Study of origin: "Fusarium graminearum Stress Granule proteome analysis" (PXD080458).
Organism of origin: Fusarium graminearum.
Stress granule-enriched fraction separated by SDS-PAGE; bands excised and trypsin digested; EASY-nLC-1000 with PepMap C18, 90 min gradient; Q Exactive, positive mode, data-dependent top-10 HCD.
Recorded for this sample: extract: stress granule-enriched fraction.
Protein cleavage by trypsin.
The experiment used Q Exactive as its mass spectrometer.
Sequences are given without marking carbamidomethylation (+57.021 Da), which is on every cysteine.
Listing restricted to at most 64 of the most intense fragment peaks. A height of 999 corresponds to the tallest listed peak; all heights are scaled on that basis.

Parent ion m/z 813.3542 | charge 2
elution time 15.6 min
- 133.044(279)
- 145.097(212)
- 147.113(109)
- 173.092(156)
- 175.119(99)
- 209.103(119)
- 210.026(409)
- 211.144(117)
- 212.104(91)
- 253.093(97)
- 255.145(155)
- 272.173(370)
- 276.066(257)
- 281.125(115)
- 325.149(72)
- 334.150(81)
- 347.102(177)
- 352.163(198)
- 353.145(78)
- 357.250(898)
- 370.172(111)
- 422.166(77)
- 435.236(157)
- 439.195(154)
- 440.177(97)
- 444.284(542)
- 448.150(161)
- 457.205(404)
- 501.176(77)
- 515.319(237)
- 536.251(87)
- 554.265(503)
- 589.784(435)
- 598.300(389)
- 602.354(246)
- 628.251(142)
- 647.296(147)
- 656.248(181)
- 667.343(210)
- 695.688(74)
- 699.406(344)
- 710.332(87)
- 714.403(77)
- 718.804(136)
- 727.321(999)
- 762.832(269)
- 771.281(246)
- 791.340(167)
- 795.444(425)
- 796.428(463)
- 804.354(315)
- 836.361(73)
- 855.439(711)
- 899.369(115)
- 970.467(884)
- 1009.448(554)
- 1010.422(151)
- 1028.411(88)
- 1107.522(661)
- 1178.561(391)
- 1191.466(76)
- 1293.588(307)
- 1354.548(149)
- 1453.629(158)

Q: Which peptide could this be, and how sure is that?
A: TACDAHDKEYYPR (99%)

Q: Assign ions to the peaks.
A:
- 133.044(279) [imm(C(cam))]
- 145.097(212) [a2]
- 147.113(109) [?]
- 173.092(156) [b2]
- 175.119(99) [y1]
- 209.103(119) [internal AH]
- 210.026(409) [?]
- 211.144(117) [?]
- 212.104(91) [?]
- 253.093(97) [internal HD]
- 255.145(155) [y2-NH3]
- 272.173(370) [y2]
- 276.066(257) [internal CD]
- 281.125(115) [?]
- 325.149(72) [?]
- 334.150(81) [?]
- 347.102(177) [internal ACD]
- 352.163(198) [?]
- 353.145(78) [?]
- 357.250(898) [?]
- 370.172(111) [?]
- 422.166(77) [?]
- 435.236(157) [y3]
- 439.195(154) [?]
- 440.177(97) [?]
- 444.284(542) [?]
- 448.150(161) [b4]
- 457.205(404) [?]
- 501.176(77) [b5-H2O]
- 515.319(237) [?]
- 536.251(87) [?]
- 554.265(503) [y8++]
- 589.784(435) [y9++]
- 598.300(389) [y4]
- 602.354(246) [?]
- 628.251(142) [a6]
- 647.296(147) [y10++]
- 656.248(181) [b6]
- 667.343(210) [?]
- 695.688(74) [?]
- 699.406(344) [?]
- 710.332(87) [?]
- 714.403(77) [?]
- 718.804(136) [y11-NH3++]
- 727.321(999) [?]
- 762.832(269) [y12++]
- 771.281(246) [b7]
- 791.340(167) [?]
- 795.444(425) [?]
- 796.428(463) [?]
- 804.354(315) [precursor-H2O++]
- 836.361(73) [?]
- 855.439(711) [y6]
- 899.369(115) [b8]
- 970.467(884) [y7]
- 1009.448(554) [?]
- 1010.422(151) [?]
- 1028.411(88) [b9]
- 1107.522(661) [y8]
- 1178.561(391) [y9]
- 1191.466(76) [b10]
- 1293.588(307) [y10]
- 1354.548(149) [b11]
- 1453.629(158) [y11]